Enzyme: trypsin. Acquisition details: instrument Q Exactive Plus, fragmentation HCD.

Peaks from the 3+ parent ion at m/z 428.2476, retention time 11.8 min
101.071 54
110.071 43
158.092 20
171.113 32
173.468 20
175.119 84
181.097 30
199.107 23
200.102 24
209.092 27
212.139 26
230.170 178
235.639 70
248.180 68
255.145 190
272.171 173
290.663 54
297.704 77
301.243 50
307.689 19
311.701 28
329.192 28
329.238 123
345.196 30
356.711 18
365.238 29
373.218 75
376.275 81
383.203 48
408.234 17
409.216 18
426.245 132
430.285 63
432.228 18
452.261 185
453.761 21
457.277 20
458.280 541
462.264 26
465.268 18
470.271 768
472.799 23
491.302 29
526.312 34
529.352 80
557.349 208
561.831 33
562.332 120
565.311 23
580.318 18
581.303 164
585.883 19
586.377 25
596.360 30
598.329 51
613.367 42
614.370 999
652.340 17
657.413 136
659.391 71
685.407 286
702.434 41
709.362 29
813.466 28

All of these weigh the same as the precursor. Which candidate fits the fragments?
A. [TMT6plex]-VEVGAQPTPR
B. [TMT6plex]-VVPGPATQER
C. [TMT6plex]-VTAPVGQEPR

Option: A; peptide: [TMT6plex]-VEVGAQPTPR.

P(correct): 99%
Peak identities: 101.071: imm Q | 158.092: y1-NH3 | 171.113: internal PT-CO | 175.119: y1 | 181.097: internal PT-H2O | 199.107: internal PT | 200.102: internal AQ | 230.170: whole tag | 235.639: y4^2+ | 255.145: y2-NH3 | 272.171: y2 | 290.663: y5-H2O^2+ | 301.243: a1 | 329.238: b1 | 373.218: y3 | 430.285: a2 | 452.261: y4-H2O | 458.280: b2 | 470.271: y4 | 529.352: a3 | 557.349: b3 | 580.318: y5-H2O | 581.303: y5-NH3 | 586.377: a4 | 596.360: b4-H2O | 598.329: y5 | 614.370: b4 | 652.340: y6-NH3 | 657.413: a5 | 685.407: b5 | 709.362: y7-NH3 | 813.466: b6